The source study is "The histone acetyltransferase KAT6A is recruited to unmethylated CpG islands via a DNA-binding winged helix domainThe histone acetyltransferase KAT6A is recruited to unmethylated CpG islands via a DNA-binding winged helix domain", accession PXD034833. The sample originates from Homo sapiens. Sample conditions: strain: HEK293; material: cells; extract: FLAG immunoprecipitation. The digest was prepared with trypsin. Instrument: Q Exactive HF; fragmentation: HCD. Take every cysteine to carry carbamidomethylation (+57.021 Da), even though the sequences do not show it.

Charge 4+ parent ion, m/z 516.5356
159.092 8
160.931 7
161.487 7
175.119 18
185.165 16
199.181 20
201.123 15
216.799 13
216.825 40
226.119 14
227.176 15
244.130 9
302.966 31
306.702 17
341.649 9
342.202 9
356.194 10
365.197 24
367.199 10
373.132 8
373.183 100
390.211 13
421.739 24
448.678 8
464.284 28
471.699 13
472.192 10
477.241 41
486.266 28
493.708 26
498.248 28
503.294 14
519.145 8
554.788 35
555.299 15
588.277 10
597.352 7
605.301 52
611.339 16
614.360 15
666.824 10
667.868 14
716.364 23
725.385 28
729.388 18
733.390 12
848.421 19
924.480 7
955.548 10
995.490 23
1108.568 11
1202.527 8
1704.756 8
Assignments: 175.119 is y1 | 390.211 is y3 | 477.241 is y4 | 605.301 is y5 | 733.390 is y6 | 367.199 is y6++ | 848.421 is y7 | 995.490 is y8 | 498.248 is y8++ | 1108.568 is y9 | 554.788 is y9++ | 611.339 is y10++ | 667.868 is y11++ | 725.385 is y12++ | 373.183 is b3 | 486.266 is b4 | 614.360 is b5 | 729.388 is b6 | 365.197 is b6++ | 421.739 is b7++ | 955.548 is b8 | 588.277 is y5-NH3 | 716.364 is y6-NH3 | 356.194 is b6-H2O++ | 199.181 is internal-LI-CO | 227.176 is internal-LI | 244.130 is internal-KD | 342.202 is internal-DLI
Peptide candidates:
#1 RTDLKDLIIFDKQSSQR	0.99
PTMs: none | Theoretical neutral mass: 2062.1171 Da | Mass error: -1.8 ppm | Order not fixed by the main ion series: R1-D3, S15-Q16